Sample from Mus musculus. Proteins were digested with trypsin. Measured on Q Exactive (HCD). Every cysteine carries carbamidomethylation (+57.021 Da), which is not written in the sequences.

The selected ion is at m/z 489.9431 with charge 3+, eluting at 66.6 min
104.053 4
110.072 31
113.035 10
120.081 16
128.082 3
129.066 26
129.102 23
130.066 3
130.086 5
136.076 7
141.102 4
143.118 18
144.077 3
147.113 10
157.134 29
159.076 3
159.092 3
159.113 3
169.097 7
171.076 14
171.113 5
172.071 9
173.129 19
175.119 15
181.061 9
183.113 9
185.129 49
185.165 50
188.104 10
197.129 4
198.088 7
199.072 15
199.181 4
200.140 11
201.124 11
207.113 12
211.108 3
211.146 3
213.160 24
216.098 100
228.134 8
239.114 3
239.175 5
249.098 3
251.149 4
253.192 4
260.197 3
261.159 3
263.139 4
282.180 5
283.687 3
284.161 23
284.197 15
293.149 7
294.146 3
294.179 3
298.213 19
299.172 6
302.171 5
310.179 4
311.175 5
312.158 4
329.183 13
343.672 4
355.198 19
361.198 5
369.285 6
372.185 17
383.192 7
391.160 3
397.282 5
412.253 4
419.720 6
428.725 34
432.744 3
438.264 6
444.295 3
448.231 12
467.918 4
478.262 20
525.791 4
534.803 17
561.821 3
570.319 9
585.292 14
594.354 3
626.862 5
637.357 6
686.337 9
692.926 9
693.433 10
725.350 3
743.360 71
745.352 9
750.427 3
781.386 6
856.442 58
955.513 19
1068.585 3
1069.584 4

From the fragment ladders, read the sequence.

The neutral mass calculated from the precursor m/z 489.9431 and charge 3+ is 1466.807 Da.

The y series goes from the C-terminus, and its starting value is water plus a proton (19.018):
y1 175.119: +156.101 = R
y2 361.198: +186.079 = W
y3 448.231: +87.033 = S
y4 585.292: +137.061 = H
y5 686.337: +101.045 = T
y6 743.360: +57.023 = G
y7 856.442: +113.082 = L/I
y8 955.513: +99.071 = V
MH+ - last y ion: 512.30 = an unassigned stretch

b series, read from the N-terminus, starting from a proton (1.007):
b2 216.098: +215.091 = possibly N + T, or Q + S (order not shown)
b3 329.183: +113.085 = L/I

Across the two ladders, b 329.183 to the complement of y 955.513: 184.13 = possibly A + L/I (order not shown)

Result: (215.091 Da)L(184.13 Da)VLGTHSWR, incomplete where a mass is shown. L = Leu or Ile.

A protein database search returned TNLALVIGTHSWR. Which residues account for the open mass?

215.091: TN, 215.091 by calculation
184.13: AL, 184.121 by calculation
The peptide's calculated mass is 1466.799 Da.

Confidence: 99%
Peak labels:
175.119,y1
361.198,y2
448.231,y3
585.292,y4
293.149,y4^2
686.337,y5
343.672,y5^2
743.360,y6
372.185,y6^2
856.442,y7
428.725,y7^2
955.513,y8
478.262,y8^2
534.803,y9^2
570.319,y10^2
626.862,y11^2
216.098,b2
329.183,b3
725.350,y6-18
419.720,y7-18^2
525.791,y9-18^2
198.088,b2-18
199.072,b2-17
311.175,b3-18
312.158,b3-17
383.192,b4-17
188.104,a2
143.118,int(IG-28)
157.134,int(LA-28)
159.076,int(GT)
171.113,int(IG)
185.129,int(LA)
185.165,int(LV-28)
200.140,int(NL-28)
213.160,int(LV)
228.134,int(NL)
239.114,int(TH)
284.197,int(ALV)
298.213,int(LAL)
299.172,int(NLA)
397.282,int(LALV)
412.253,int(NLAL)
110.072,imm. H
159.092,imm. W